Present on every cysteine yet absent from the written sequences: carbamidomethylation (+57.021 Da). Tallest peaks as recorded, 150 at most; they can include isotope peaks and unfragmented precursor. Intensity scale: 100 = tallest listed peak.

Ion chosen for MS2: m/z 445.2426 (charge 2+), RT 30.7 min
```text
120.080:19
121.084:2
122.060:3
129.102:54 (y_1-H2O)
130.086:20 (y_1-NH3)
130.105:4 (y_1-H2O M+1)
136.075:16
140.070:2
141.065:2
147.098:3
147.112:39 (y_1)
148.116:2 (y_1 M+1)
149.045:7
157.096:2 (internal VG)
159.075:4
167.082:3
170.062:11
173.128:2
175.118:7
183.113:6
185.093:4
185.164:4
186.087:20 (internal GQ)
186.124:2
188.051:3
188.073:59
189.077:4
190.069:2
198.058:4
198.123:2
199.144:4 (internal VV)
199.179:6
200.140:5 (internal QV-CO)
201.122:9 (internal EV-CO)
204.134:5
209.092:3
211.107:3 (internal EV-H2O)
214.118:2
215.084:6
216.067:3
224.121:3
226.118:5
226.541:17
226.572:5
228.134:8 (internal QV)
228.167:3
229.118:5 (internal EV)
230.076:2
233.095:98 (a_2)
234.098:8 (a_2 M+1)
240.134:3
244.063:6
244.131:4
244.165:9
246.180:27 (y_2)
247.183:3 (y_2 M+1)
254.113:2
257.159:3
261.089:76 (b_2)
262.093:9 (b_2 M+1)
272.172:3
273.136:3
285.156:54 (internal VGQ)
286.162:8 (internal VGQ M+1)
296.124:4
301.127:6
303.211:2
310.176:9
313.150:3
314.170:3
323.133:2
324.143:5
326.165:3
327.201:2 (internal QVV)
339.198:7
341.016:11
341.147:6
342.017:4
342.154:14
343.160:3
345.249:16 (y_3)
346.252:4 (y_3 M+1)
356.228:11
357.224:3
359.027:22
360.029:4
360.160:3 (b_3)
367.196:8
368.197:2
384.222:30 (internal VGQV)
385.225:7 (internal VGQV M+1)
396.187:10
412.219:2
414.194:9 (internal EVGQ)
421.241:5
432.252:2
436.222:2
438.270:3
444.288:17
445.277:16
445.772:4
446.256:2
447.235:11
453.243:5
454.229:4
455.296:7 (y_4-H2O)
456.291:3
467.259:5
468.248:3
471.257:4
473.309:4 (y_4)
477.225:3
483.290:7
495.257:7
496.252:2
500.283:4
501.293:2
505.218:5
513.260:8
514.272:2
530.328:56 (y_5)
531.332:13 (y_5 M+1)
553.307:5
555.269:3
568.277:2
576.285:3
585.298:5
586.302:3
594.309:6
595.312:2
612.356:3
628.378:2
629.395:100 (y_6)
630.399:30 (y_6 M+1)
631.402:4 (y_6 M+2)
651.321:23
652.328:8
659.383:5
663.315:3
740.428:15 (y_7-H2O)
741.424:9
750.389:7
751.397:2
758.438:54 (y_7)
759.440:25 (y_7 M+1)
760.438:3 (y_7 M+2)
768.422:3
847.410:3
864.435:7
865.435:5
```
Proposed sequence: MEVGQVVK
Estimated probability: 0.99
PTMs: none | Molecular formula: C38H68N10O12S | Bond coverage: 7 of 7 | Neutral mass: 888.471 Da
Apparently also in the isolation window: NDKLNVGFHYK, 3+, precursor 445.57. Ions: 230.076 (b_2), 310.176 (y_2), 447.235 (y_3), 471.257 (b_4), 585.298 (b_5), 651.321 (y_5), 750.389 (y_6), 864.435 (y_7)

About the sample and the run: Taxon: Fervidobacterium pennivorans DSM 9078. Cleaved with trypsin. Mass spectrometer used: Orbitrap Exploris 480.